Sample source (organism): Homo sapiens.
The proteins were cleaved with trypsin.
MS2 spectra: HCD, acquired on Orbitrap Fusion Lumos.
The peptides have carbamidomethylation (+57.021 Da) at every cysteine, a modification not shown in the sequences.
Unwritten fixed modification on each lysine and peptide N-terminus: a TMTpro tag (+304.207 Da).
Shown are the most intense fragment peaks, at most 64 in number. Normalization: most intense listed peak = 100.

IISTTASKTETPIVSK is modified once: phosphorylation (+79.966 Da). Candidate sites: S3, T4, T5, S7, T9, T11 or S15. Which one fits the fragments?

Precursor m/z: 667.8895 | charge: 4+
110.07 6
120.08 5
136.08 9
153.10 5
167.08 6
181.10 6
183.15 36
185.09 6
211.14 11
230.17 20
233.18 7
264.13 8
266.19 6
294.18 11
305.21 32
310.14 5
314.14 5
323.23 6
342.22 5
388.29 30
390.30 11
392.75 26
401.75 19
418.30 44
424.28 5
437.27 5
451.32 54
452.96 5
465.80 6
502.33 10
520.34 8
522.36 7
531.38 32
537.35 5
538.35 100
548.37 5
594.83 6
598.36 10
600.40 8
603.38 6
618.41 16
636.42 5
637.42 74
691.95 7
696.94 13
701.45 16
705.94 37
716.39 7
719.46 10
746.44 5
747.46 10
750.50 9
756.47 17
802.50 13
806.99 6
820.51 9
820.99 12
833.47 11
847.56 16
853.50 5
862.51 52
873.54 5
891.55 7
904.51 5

What is seen for b9^2 at 756.47 and b10^2 at 820.99 fits T11 and does not fit T9. Judged by b8^2 at 705.94, b9^2 at 756.47 and b10^2 at 820.99, the fit is to T11 and not to S7. Checked against y2 at 538.35, y3 at 637.42 and y5 at 847.56: T11 fits, no fit for S15. The site of modification is T11; the peptide is IISTTASKTET(ph)PIVSK.

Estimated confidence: secure
Interpreted peaks:
183.15,internal-PI-CO
211.14,internal-PI
305.21,cleaved tag
390.30,a1
418.30,b1
424.28,y5^2
451.32,y1
465.80,y6-H3PO4^2
520.34,y2-H2O
531.38,b2
538.35,y2
600.40,b3-H2O
618.41,b3
637.42,y3
696.94,b8-H2O^2
701.45,b4-H2O
705.94,b8^2
719.46,b4
747.46,b9-H2O^2
750.50,y4
756.47,b9^2
802.50,b5-H2O
820.51,b5
820.99,b10^2
847.56,y5
862.51,b11-H3PO4^2
873.54,b6-H2O
891.55,b6